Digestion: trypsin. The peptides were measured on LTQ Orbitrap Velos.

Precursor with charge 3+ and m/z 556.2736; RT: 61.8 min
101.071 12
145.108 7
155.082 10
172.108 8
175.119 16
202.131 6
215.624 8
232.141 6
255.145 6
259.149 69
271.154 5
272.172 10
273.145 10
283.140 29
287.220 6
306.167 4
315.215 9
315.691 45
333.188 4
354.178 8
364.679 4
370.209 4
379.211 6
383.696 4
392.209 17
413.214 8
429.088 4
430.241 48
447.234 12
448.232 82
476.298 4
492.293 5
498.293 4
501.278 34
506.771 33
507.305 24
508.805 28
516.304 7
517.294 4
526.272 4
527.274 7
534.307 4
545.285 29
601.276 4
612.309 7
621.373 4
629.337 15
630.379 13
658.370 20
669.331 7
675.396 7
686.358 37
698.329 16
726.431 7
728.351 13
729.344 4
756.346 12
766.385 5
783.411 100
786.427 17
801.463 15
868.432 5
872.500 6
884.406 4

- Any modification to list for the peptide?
  Yes, modified as follows: an iTRAQ 4-plex tag on the N-terminus and phosphorylation on S3.

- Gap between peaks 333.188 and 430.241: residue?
  The spacing of 97.053 matches proline (P), whose residue mass is 97.053.

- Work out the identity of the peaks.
  175.119 y1 | 333.188 y3 | 430.241 y4 | 215.624 y4++ | 501.278 y5 | 629.337 y6 | 686.358 y7 | 783.411 y8 | 392.209 y8++ | 232.141 b1 | 379.211 b2 | 756.346 b5 | 884.406 b6 | 413.214 y4-NH3 | 612.309 y6-NH3 | 306.167 y6-H2O++ | 669.331 y7-NH3 | 766.385 y8-NH3 | 383.696 y8-NH3++ | 447.234 y9-H2O++ | 448.232 b3-H3PO4 | 545.285 b4-H3PO4 | 658.370 b5-H3PO4 | 786.427 b6-H3PO4 | 728.351 a5 | 155.082 int(PG) | 283.140 int(QPG) | 354.178 int(PGQA) | 101.071 immonium Q | 145.108 cleaved tag | 729.344 a5 M+1

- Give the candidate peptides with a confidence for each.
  {"(+144.10)-SFS(+79.97)PLQPGQAPTGR": 0.99}

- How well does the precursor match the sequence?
  Calculated m/z: 556.2739; error: -0.5 ppm.

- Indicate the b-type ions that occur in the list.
  b1, b2, b5 and b6.

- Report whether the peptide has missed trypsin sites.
  Count: 0.

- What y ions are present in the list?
  y1, y3, y4, y5, y6, y7 and y8.